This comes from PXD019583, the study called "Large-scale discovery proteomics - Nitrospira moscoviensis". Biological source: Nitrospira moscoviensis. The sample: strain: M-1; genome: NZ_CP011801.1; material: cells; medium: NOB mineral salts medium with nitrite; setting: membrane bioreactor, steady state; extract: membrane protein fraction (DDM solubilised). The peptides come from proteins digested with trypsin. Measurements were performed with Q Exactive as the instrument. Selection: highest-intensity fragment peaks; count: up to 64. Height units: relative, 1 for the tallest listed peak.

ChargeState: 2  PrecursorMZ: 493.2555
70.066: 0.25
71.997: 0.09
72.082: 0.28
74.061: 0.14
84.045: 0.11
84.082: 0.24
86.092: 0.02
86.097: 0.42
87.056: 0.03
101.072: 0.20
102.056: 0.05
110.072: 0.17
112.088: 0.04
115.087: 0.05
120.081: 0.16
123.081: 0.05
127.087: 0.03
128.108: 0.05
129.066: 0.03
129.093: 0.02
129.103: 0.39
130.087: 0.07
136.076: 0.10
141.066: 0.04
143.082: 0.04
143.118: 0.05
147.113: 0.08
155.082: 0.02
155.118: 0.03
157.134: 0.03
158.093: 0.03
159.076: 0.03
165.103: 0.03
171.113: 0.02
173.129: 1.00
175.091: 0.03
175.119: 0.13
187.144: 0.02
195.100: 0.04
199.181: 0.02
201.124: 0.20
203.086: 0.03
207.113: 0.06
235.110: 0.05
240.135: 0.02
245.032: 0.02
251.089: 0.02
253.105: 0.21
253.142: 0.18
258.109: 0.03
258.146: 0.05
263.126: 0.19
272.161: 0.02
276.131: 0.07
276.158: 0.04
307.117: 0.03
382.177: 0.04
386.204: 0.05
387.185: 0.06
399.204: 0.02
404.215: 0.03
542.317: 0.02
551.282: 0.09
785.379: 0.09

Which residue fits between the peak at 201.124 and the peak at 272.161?
Between the peaks lies a gap of 71.037, matching alanine (A), for which the residue mass is 71.037.

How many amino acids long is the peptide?
A total of 8 residues.

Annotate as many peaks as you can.
| m/z | ion |
|---|---|
| 147.113 | y1+ |
| 276.158 | y2+ |
| 404.215 | y3+ |
| 551.282 | y4+ |
| 785.379 | y6+ |
| 201.124 | b2+ |
| 272.161 | b3+ |
| 129.103 | y1-H2O+ |
| 130.087 | y1-NH3+ |
| 258.146 | y2-H2O+ |
| 386.204 | y3-H2O+ |
| 387.185 | y3-NH3+ |
| 74.061 | a1+ |
| 173.129 | a2+ |
| 382.177 | internal AYF |
| 72.082 | immonium V |
| 84.045 | immonium E-H2O |
| 84.082 | immonium K-NH3 |
| 101.072 | immonium Q |
| 102.056 | immonium E |
| 120.081 | immonium F |
| 136.076 | immonium Y |

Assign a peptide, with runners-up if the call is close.
TVAYFQEK
How sure: 0.99
Other possibilities: none close

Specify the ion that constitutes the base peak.
The ion a2+ gives the peak at m/z 173.129; it corresponds to the first 2 residues (TV), charge 1+, minus CO.

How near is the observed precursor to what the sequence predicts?
Taking 493.2531 as the calculated m/z, the error equals +4.9 ppm.